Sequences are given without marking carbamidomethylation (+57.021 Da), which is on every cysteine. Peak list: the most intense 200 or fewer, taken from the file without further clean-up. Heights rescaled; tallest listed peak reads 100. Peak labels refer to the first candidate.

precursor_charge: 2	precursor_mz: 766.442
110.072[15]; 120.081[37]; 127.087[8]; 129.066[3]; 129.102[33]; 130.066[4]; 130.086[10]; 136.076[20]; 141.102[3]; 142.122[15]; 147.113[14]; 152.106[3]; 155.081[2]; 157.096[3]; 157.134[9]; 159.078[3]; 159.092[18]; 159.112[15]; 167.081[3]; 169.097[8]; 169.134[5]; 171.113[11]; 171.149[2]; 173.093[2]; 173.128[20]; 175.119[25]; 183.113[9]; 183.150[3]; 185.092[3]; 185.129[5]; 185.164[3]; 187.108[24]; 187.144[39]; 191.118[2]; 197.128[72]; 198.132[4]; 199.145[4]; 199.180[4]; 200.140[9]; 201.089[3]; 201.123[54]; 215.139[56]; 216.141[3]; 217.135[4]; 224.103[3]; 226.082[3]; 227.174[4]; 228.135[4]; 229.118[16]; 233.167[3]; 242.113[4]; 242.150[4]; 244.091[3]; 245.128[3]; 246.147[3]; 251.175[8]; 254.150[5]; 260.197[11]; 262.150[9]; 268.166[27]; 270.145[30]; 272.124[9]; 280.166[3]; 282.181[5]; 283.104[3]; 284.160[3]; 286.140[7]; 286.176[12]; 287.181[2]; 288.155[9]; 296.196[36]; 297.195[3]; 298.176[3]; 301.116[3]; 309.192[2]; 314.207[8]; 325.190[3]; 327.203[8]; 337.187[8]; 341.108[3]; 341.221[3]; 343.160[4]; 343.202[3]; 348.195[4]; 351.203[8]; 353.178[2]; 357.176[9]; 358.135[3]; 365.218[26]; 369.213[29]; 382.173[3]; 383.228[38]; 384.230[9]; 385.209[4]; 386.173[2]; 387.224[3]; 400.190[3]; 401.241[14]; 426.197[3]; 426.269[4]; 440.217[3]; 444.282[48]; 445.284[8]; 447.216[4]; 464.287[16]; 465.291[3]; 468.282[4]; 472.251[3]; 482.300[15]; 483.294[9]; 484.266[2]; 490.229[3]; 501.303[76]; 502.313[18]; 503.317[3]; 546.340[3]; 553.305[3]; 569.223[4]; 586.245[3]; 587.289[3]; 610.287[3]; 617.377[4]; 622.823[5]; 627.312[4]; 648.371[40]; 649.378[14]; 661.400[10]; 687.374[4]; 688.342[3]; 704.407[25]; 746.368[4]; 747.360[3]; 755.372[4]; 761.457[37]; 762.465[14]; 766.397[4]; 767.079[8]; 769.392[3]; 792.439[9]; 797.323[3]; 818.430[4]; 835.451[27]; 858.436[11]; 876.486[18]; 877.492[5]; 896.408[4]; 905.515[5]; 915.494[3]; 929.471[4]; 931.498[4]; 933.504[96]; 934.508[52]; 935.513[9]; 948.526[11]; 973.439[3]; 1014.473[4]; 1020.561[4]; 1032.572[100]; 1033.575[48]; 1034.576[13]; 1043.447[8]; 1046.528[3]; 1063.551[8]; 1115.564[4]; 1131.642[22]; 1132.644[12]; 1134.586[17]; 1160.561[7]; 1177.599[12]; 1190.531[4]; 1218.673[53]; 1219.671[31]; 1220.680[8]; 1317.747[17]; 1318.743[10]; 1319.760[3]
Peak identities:
- 147.113: y(1) +K
- 260.197: y(2) +L
- 444.282: y(4) +PS
- 501.303: y(5) +G
- 648.371: y(6) +F
- 761.457: y(7) +L
- 876.486: y(8) +D
- 933.504: y(9) +G
- 1032.572: y(10) +V
- 1131.642: y(11) +V
- 1218.673: y(12) +S
- 1317.747: y(13) +V
- 215.139: b(2) +IT
- 314.207: b(3) +V
- 401.241: b(4) +S
- 129.102: y(1)-H2O
- 130.086: y(1)-NH3
- 426.269: y(4)-H2O
- 483.294: y(5)-H2O
- 915.494: y(9)-H2O
- 197.128: b(2)-H2O
- 296.196: b(3)-H2O
- 383.228: b(4)-H2O
- 482.300: b(5)-H2O
- 187.144: a(2)
- 127.087: internal GP-CO
- 155.081: internal GP
- 157.096: internal VG
- 159.112: internal VS-CO
- 167.081: internal PS-H2O
- 169.097: internal VS-H2O
- 171.149: internal VV-CO
- 173.128: internal TV-CO
- 183.113: internal TV-H2O
- 185.092: internal PS
- 187.108: internal VS
- 199.145: internal VV
- 201.123: internal TV
- 224.103: internal GPS-H2O
- 229.118: internal DL
- 242.113: internal GPS
- 268.166: internal VSV-H2O
- 270.145: internal TVS-H2O
- 272.124: internal VGD
- 280.166: internal PSL-H2O
- 286.140: internal GDL
- 286.176: internal VSV
- 288.155: internal TVS
- 298.176: internal PSL
- 385.209: internal VGDL
- 387.224: internal TVSV
- 120.081: imm. F
- 198.132: b(2)-H2O iso1
- 216.141: b(2) iso1
- 287.181: internal VSV iso1
- 384.230: b(4)-H2O iso1
- 445.284: y(4) iso1
- 649.378: y(6) iso1
- 762.465: y(7) iso1
- 877.492: y(8) iso1
- 934.508: y(9) iso1
- 935.513: y(9) iso2
- 1033.575: y(10) iso1
- 1034.576: y(10) iso2
- 1132.644: y(11) iso1
- 1219.671: y(12) iso1
- 1220.680: y(12) iso2
- 1318.743: y(13) iso1
Ranked matches:
1. ITVSVVGDLFGPSLK (prob. 99%)
PTMs: none
Chemical formula: C71H118N16O21
Explained intensity: 68%
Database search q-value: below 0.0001
Taxon: Dreissena polymorpha
Residues whose order the peaks leave open: I1-T2, P12-S13
Probably co-isolated: LGADLQMEDVLWAGLTDSHTK, charge 3, m/z 767.38; its peaks: b(2) 171.113, b(3) 242.150, b(4) 357.176, y(4) 472.251, y(8) 858.436, y(9) 929.471

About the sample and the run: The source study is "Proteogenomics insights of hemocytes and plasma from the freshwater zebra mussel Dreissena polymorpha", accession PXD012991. Sample origin: Dreissena polymorpha. Proteins were subjected to digestion with trypsin. Instrument of acquisition: Q Exactive.